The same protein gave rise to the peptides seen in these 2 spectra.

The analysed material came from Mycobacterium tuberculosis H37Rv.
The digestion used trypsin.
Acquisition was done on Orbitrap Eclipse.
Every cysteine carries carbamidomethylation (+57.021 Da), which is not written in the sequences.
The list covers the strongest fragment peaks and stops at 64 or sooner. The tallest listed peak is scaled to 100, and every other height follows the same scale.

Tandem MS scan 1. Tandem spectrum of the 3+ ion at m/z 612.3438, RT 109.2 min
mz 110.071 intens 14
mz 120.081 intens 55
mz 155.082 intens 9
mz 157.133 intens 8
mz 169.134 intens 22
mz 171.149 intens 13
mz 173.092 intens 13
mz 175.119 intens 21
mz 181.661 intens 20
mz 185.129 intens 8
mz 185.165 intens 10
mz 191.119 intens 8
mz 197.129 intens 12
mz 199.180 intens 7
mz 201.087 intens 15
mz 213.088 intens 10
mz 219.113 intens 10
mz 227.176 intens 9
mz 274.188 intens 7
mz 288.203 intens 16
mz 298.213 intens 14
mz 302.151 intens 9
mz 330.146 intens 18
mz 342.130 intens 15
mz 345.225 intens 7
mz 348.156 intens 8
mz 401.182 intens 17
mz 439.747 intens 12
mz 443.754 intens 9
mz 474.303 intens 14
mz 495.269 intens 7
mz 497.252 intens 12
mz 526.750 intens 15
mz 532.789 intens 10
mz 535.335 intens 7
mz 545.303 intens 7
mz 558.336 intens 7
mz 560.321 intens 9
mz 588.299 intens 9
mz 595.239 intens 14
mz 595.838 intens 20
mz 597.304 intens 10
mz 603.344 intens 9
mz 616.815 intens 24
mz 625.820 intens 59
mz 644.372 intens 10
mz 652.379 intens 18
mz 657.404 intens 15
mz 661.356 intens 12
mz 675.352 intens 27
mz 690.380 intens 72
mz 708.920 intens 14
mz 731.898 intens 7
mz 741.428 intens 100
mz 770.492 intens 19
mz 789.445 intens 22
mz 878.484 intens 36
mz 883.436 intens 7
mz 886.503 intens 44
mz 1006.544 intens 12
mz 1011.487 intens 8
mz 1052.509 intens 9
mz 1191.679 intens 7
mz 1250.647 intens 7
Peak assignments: immonium H (110.071) | immonium F (120.081) | a2 (173.092) | y1 (175.119) | b2 (201.087) | y2 (288.203) | int. ALL (298.213) | b3-H2O (330.146) | b3 (348.156) | b4-H2O (401.182) | y8^2 (439.747) | y5 (545.303) | y10^2 (560.321) | y11^2 (595.838) | y6 (644.372) | y12^2 (652.379) | y13^2 (708.920) | y7 (741.428) | y8 (878.484) | y9 (1006.544)
Sequence: EAFALLALQHPVAGELR
Assignment confidence: confident
Probably mixed in: VVAFTHHSNVTGVLTPVSELVSR/4 at m/z 613.09, with y4 (474.303) | y5 (603.344) | y6 (690.380) | y7 (789.445) | y8 (886.503)

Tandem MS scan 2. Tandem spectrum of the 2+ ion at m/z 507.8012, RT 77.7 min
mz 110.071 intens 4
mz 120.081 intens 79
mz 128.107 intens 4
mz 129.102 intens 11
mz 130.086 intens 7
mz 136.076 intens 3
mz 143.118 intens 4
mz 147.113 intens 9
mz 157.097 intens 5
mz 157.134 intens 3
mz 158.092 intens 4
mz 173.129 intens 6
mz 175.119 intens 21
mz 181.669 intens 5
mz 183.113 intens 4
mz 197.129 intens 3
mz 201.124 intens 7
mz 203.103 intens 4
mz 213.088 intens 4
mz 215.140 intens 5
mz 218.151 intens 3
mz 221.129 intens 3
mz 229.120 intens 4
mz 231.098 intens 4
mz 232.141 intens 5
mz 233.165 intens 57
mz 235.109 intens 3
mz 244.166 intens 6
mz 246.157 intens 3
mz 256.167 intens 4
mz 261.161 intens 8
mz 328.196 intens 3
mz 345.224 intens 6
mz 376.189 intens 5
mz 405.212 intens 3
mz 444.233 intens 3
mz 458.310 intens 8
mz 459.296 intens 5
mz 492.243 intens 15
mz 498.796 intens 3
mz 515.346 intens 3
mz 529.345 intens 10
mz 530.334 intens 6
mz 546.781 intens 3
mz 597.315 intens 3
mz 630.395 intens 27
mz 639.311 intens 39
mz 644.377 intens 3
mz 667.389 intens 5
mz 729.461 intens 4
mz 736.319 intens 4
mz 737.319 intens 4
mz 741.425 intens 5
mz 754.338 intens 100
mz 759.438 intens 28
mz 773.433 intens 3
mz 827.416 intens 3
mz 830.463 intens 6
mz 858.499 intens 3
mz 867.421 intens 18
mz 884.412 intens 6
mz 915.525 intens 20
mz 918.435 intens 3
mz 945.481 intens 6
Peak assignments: a2 (129.102) | b2 (157.097) | y1-NH3 (158.092) | y1 (175.119) | y2 (232.141) | b3 (256.167) | y3-NH3 (328.196) | y3 (345.224) | y4 (458.310) | parent-H2O^2 (498.796) | y5 (529.345) | y6 (630.395) | y7-H2O (741.425) | y7 (759.438) | y8 (858.499) | y9 (915.525)
Sequence: VGVETALLGR
Assignment confidence: confident
Probably mixed in: FLDFSTER/2 at m/z 507.75, with b2 (261.161) | b3 (376.189) | y3 (405.212) | y4 (492.243) | y5 (639.311) | y6 (754.338) | y7 (867.421)

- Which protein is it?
  Phosphate-specific transport system accessory protein PhoU homolog 1 (phoU1, P9WI97).

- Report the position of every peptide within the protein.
  EAFALLALQHPVAGELR (62-78), VGVETALLGR (179-188).

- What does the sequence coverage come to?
  12% (27 of 221 residues).